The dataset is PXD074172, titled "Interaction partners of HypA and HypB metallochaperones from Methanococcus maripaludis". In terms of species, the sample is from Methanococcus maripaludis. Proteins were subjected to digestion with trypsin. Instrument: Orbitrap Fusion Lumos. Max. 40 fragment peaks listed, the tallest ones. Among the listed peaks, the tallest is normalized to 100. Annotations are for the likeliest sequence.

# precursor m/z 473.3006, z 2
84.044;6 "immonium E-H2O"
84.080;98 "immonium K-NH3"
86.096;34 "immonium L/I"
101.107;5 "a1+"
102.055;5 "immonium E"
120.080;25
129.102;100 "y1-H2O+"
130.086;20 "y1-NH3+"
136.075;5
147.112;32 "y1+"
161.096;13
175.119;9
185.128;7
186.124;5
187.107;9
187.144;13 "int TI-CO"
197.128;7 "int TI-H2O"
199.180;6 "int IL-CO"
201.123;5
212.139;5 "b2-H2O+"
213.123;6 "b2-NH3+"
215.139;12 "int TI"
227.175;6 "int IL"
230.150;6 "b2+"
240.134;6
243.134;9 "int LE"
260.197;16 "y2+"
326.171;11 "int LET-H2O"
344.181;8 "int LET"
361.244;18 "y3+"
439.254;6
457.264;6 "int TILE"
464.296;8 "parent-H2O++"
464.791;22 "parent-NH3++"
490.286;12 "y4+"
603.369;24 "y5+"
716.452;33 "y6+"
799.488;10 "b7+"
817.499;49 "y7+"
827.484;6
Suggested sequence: KTILETLK - 0.99
Chemical formula: C43H80N10O13
Calculated monoisotopic mass: 944.5906 Da
Intensity explained: 86%
Cleavages seen: 7 of 7
Neutral mass: 944.587 Da